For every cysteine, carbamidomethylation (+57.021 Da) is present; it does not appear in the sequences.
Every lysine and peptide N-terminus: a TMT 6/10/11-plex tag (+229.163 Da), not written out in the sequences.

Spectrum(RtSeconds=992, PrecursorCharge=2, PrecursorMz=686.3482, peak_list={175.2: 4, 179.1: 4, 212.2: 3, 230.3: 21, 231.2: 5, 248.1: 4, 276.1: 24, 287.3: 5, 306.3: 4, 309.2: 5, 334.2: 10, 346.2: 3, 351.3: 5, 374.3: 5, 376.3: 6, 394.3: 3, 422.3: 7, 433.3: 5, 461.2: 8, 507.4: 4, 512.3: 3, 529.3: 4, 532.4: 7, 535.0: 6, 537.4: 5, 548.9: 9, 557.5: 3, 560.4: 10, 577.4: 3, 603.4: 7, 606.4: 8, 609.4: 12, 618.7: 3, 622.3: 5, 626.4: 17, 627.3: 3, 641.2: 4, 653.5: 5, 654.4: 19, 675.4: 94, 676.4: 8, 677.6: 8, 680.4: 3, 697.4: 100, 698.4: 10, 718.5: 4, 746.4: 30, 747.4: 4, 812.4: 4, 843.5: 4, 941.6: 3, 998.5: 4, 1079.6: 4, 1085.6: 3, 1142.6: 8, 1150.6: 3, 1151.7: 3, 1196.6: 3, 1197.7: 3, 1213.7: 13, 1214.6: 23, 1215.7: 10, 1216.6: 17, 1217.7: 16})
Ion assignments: [(179.1, "y1"), (276.1, "y2"), (529.3, "y4"), (626.4, "y5"), (697.4, "y6"), (812.4, "y7"), (998.5, "y9"), (1085.6, "y10"), (287.3, "b1"), (374.3, "b2"), (461.2, "b3"), (560.4, "b4"), (675.4, "b5"), (746.4, "b6"), (843.5, "b7"), (548.9, "b9(2+)"), (512.3, "y4-NH3"), (609.4, "y5-NH3"), (680.4, "y6-NH3"), (1079.6, "b9-NH3"), (346.2, "a2"), (433.3, "a3"), (532.4, "a4"), (677.6, "prec-H2O(2+)"), (627.3, "y5 M+1"), (676.4, "b5 M+1"), (698.4, "y6 M+1"), (747.4, "b6 M+1")]
Possible identities:
#1 GSSVDAPPRPC (prob. 99%)
Formula: C54[13C]4H95N16[15N]O19S
Calculated mass: 1370.6815 Da
Precursor mass error: +0.2 ppm
Share of listed intensity explained: 61%
Protein: Extended synaptotagmin-1 (ESYT1, Q9BSJ8)
Taxon: Homo sapiens
Measured neutral mass: 1370.682 Da
Cleavage: one end was not made by the enzyme
Order not fixed by the main ion series: P8-R9

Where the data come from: Sampled organism(s): Homo sapiens. The peptides result from digestion with trypsin. Mass spectrometer: Orbitrap Fusion. Fragmentation method: HCD. MS2 resolution: low (0.5 m/z tolerance).